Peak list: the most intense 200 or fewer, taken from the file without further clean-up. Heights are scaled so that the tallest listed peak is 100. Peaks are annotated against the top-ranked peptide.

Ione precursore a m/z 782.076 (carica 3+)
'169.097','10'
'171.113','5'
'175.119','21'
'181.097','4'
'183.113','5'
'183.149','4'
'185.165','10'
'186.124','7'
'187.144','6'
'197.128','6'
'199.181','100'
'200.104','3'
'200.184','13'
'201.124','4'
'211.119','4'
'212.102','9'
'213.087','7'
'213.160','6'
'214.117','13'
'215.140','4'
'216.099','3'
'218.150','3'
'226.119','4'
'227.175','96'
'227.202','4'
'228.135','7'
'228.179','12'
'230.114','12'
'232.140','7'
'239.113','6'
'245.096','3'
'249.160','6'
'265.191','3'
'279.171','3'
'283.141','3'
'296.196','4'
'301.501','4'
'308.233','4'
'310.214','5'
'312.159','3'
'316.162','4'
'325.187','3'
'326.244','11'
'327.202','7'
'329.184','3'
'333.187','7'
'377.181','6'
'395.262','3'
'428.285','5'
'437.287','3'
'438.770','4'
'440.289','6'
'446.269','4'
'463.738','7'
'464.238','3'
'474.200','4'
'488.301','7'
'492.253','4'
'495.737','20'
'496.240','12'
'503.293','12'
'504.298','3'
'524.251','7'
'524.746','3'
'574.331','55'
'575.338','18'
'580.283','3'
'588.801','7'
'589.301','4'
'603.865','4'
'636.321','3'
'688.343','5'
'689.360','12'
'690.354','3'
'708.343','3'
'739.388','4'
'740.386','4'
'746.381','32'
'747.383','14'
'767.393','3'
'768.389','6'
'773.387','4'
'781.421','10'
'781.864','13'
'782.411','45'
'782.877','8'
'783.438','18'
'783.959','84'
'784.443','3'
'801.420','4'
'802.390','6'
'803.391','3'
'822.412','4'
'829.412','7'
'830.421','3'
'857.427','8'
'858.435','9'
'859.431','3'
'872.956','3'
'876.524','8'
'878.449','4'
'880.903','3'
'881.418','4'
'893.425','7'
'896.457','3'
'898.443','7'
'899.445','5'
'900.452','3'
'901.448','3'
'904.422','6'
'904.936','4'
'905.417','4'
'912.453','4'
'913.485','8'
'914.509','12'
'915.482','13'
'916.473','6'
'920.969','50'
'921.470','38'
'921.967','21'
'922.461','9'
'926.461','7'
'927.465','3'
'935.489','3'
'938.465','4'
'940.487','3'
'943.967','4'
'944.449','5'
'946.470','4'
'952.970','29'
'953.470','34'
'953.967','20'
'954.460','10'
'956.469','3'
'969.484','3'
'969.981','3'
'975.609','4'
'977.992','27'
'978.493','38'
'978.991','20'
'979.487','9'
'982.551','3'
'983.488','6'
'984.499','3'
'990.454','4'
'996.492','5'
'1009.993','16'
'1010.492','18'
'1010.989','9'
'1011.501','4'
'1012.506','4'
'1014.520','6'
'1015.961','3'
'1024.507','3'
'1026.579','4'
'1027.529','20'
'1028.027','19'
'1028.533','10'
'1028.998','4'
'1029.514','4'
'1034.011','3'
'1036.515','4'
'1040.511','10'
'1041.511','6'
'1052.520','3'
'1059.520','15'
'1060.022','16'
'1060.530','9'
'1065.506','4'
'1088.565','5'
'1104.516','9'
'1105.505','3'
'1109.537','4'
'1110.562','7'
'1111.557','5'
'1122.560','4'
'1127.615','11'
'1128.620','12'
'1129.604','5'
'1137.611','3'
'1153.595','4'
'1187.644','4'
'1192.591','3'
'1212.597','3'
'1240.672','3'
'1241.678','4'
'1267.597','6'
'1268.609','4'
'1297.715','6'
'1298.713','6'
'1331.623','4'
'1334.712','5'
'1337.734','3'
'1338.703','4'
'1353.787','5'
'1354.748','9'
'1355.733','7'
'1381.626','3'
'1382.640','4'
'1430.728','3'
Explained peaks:
| m/z | ion |
|---|---|
| 175.119 | y1 +R |
| 232.140 | y2 +G |
| 333.187 | y3 +T |
| 446.269 | y4 +L |
| 503.293 | y5 +G |
| 574.331 | y6 +A |
| 689.360 | y7 +D |
| 746.381 | y8 +G |
| 893.425 | y9 +M[+15.9949] |
| 990.454 | y10 +P |
| 495.737 | y10++ |
| 524.251 | y11++ +G |
| 1104.516 | y12 +G |
| 952.970 | y19++ |
| 1009.993 | y20++ +N |
| 1059.520 | y21++ +V |
| 227.175 | b2 +LL |
| 326.244 | b3 +V |
| 440.289 | b4 +N |
| 1127.615 | b10 |
| 1297.715 | b12 +IG |
| 1354.748 | b13 +G |
| 316.162 | y3-NH3 |
| 829.412 | y9-CH4SO |
| 463.738 | y10-CH4SO++ |
| 983.488 | y11-CH4SO |
| 492.253 | y11-CH4SO++ |
| 1040.511 | y12-CH4SO |
| 1153.595 | y13-CH4SO |
| 920.969 | y19-CH4SO++ |
| 943.967 | y19-H2O++ |
| 944.449 | y19-NH3++ |
| 977.992 | y20-CH4SO++ |
| 1027.529 | y21-CH4SO++ |
| 308.233 | b3-H2O |
| 1337.734 | b13-NH3 |
| 912.453 | b18-H2O++ |
| 199.181 | a2 |
| 171.113 | int IG |
| 185.165 | int LV-CO |
| 186.124 | int VN-CO |
| 187.144 | int LT-CO |
| 197.128 | int LT-H2O |
| 212.102 | int NP |
| 213.160 | int LV |
| 214.117 | int VN |
| 215.140 | int LT |
| 228.135 | int IGG |
| 245.096 | int PM[+15.9949] |
| 325.187 | int IGGP |
| 327.202 | int LVN |
| 329.184 | int GLTG |
| 688.343 | int PTGRFE |
| 200.184 | a2 M+1 |
| 228.179 | b2 M+1 |
| 464.238 | y10-CH4SO++ M+1 |
| 496.240 | y10++ M+1 |
| 504.298 | y5 M+1 |
| 575.338 | y6 M+1 |
| 747.383 | y8 M+1 |
| 830.421 | y9-CH4SO M+1 |
| 921.470 | y19-CH4SO++ M+1 |
| 921.967 | y19-CH4SO++ M+2 |
| 922.461 | y19-CH4SO++ M+3 |
| 953.470 | y19++ M+1 |
| 953.967 | y19++ M+2 |
| 978.493 | y20-CH4SO++ M+1 |
| 978.991 | y20-CH4SO++ M+2 |
| 979.487 | y20-CH4SO++ M+3 |
| 984.499 | y11-CH4SO M+1 |
| 1010.492 | y20++ M+1 |
| 1010.989 | y20++ M+2 |
| 1028.027 | y21-CH4SO++ M+1 |
| 1028.533 | y21-CH4SO++ M+2 |
| 1041.511 | y12-CH4SO M+1 |
| 1060.022 | y21++ M+1 |
| 1060.530 | y21++ M+2 |
| 1128.620 | b10 M+1 |
| 1298.713 | b12 M+1 |
Likeliest peptide: LLVNPTGRFEIGGPM[+15.9949]GDAGLTGR
How sure: 0.99
Molecular formula: C101H166N30O32S | Calculated mass: 2343.2005 Da | Explained intensity: 62% | Cleavages seen: 16 of 22 | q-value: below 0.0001 | Observed mass: 2343.206 Da | Order not shown by the fragments: P5-E10

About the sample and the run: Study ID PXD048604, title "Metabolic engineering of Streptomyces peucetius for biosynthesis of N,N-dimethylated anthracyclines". The sample was prepared from Streptomyces peucetius subsp. caesius. Protease for the digest: trypsin. Acquisition details: instrument Q Exactive HF, fragmentation HCD.